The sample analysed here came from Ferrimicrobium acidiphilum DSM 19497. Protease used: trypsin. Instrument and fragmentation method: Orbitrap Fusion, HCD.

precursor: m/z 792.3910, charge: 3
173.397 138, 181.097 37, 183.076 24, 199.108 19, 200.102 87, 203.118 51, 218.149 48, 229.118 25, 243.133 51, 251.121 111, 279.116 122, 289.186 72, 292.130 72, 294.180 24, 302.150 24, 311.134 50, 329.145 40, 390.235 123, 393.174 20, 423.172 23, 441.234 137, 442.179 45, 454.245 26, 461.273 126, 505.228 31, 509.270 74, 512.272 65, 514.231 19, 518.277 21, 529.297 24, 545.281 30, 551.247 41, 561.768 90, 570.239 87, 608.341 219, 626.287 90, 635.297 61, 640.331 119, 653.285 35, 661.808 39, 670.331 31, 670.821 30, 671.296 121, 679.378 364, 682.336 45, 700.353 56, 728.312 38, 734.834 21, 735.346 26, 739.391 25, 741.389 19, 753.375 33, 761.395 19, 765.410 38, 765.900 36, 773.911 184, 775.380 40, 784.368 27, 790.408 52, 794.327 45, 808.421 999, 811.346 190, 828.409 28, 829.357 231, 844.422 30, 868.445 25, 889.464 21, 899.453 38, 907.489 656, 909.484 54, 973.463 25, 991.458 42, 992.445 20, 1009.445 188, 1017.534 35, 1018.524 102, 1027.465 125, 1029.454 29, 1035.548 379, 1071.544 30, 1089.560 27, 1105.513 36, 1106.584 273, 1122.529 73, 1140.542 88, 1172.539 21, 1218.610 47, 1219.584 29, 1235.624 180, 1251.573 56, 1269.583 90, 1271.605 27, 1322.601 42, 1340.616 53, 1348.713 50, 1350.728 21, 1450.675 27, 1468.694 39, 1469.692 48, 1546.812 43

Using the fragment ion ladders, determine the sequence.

For precursor m/z 792.3910 and charge 3+: neutral mass 2374.151 Da.

y ions: C-terminus first, starting mass water plus a proton (19.018):
y2 218.149: +199.131 = a gap (could be A + K, in either order)
y3 289.186: +71.037 = A
y4 390.235: +101.049 = T
y5 461.273: +71.038 = A
y6 608.341: +147.068 = F
y7 679.378: +71.037 = A
y8 808.421: +129.043 = E
y9 907.489: +99.068 = V
y10 1035.548: +128.059 = Q
y11 1106.584: +71.036 = A
y12 1235.624: +129.040 = tentatively E
y13 1348.713: +113.089 = L/I
y15 1546.812: +198.099 = a gap (could be P + T, in either order)
From: last y ion; to: whole peptide (MH+); difference: 828.35 = residues left unassigned

b series, read from the N-terminus, starting from a proton (1.007):
b2 279.116: +278.109 = a gap (could be D + Y, or F + M, in either order)
b3 442.179: +163.063 = Y
b4 570.239: +128.060 = Q
b6 728.312: +158.073 = a gap (could be A + S, or G + T, in either order)
b7 829.357: +101.045 = T
b9 1027.465: +198.108 = a gap (could be P + T, in either order)
b10 1140.542: +113.077 = L/I
b11 1269.583: +129.041 = tentatively E
b12 1340.616: +71.033 = A

What the steps support is [278.109 Da]YQ[158.073 Da]T[198.108 Da]L[129.041 Da]AQVEAFATA[199.131 Da]; they leave the rest open. Read L as L or I.

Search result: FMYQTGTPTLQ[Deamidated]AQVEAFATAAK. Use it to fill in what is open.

278.109: FM, 278.109 by calculation
158.073: TG, 158.069 by calculation
198.108: PT, 198.100 by calculation
129.041: Q[Deamidated], 129.043 by calculation
199.131: AK, 199.132 by calculation
Peptide mass: 2374.151 Da (calculated).

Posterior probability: 0.99
Fragment annotation: internal-TP-H2O = 181.097, internal-TP = 199.108, internal-AQ = 200.102, y2 = 218.149, internal-VE = 229.118, internal-LQ[Deamidated] = 243.133, a2 = 251.121, b2 = 279.116, y3 = 289.186, internal-YQ = 292.130, internal-Q[Deamidated]AQ = 329.145, y4 = 390.235, internal-YQT = 393.174, internal-MYQ = 423.172, internal-PTLQ[Deamidated] = 441.234, b3 = 442.179, y9^2 = 454.245, y5 = 461.273, y10-H2O^2 = 509.270, internal-PTLQ[Deamidated]A = 512.272, y10^2 = 518.277, y11-NH3^2 = 545.281, b4 = 570.239, y6 = 608.341, internal-PTLQ[Deamidated]AQ = 640.331, y7 = 679.378, b6 = 728.312, y15^2 = 773.911, y8-H2O = 790.408, y8 = 808.421, b7-H2O = 811.346, b7 = 829.357, y9 = 907.489, b9-H2O = 1009.445, y10-H2O = 1017.534, y10-NH3 = 1018.524, b9 = 1027.465, y10 = 1035.548, y11-NH3 = 1089.560, y11 = 1106.584, b10-H2O = 1122.529, b10 = 1140.542, y12-NH3 = 1218.610, y12 = 1235.624, b11-H2O = 1251.573, b11 = 1269.583, b12-H2O = 1322.601, b12 = 1340.616, y13 = 1348.713, b13-H2O = 1450.675, y15 = 1546.812